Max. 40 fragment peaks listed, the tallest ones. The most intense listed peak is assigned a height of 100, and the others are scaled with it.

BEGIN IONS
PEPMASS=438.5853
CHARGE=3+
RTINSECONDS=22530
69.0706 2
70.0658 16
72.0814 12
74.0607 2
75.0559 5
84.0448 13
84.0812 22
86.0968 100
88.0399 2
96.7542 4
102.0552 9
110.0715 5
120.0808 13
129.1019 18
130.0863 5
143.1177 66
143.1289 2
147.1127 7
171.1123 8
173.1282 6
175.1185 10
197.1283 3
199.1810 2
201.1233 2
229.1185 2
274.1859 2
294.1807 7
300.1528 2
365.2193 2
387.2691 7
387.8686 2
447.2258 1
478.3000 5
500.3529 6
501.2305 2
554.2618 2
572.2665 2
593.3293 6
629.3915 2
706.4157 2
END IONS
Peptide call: KDDAAAIELIVR
Conf.: confident, 99%
Other candidates: nothing close
Molecular formula: C57H100N16O19 | Precursor error: -0.8 ppm | Bond coverage: 9 of 11 | Precursor neutral mass: 1312.734 Da
Interpreted peaks:
y(1) 175.1185
y(2) 274.1859
y(3) 387.2691
y(4) 500.3529
y(5) 629.3915
y(9)++ 478.3000
y(11)++ 593.3293
b(5) 501.2305
b(6) 572.2665
b(6)-H2O 554.2618
imm V 72.0814
imm E-H2O 84.0448
imm K-NH3 84.0812
imm L/I 86.0968
imm D 88.0399
imm E 102.0552

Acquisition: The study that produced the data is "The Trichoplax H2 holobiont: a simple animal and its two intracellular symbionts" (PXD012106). In terms of species, the sample is from Trichoplax sp. H2. Metaproteomics of whole Trichoplax H2 animals hosting two intracellular bacterial symbionts. Pooled samples of 10 or 30 individuals were analysed to characterise symbiont physiology. No experimental contrast between conditions is designed. Sample details: material: whole animals. enzyme=trypsin. Instrument and fragmentation method: Q Exactive, HCD.